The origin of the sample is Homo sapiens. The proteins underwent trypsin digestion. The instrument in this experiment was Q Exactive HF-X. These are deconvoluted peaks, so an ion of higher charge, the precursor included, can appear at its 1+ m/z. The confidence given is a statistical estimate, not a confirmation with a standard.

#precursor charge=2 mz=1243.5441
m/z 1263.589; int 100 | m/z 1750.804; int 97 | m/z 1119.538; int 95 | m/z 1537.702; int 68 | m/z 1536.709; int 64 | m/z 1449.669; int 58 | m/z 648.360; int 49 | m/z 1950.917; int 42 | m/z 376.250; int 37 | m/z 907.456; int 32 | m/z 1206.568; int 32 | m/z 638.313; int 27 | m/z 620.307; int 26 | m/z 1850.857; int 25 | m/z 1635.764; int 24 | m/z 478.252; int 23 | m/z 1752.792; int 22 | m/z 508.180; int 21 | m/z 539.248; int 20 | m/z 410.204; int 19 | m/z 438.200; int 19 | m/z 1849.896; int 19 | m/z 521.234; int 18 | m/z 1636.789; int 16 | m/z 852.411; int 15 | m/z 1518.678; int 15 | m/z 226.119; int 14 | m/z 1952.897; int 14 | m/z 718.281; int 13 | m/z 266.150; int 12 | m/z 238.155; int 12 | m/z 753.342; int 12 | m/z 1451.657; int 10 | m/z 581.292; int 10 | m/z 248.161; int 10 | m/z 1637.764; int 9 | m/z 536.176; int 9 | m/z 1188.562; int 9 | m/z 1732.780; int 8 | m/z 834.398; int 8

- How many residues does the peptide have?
  23 residues long.

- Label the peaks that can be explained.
  y2 +TK 248.161
y4 +TE 478.252
y6 +GL 648.360
y8 +C(cam)V 907.456
y10 +PD 1119.538
y11 +S 1206.568
y12 +G 1263.589
y13 +W 1449.669
y14 +S 1536.709
y15 +V 1635.764
y16 +D 1750.804
y18 +TV 1950.917
b5 536.176
y11-H2O 1188.562
y14-H2O 1518.678
y16-H2O 1732.780
b5-H3PO4 438.200
b6-H3PO4 539.248
b7-H3PO4 638.313
b7-H2O 718.281
b8-H3PO4 753.342
b9-H3PO4 852.411
a5 508.180
y14 iso1 1537.702

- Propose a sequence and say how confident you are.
  - GDS(ph)PVTVDVSWGSPDC(cam)VGLTETK | confident, 99%

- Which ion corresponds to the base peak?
  For m/z 1263.589, the assignment is y12: the last 12 residues (GSPDCVGLTETK), charge 1+.

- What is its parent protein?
  Stromal interaction molecule 2 (STIM2, Q9P246), residues 638 to 660.

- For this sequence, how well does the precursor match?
  A theoretical m/z of 1243.5433 puts the error at +0.7 ppm.

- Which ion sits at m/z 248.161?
  m/z 248.161 is labelled y2, which refers to the last 2 residues (TK), charge 1+.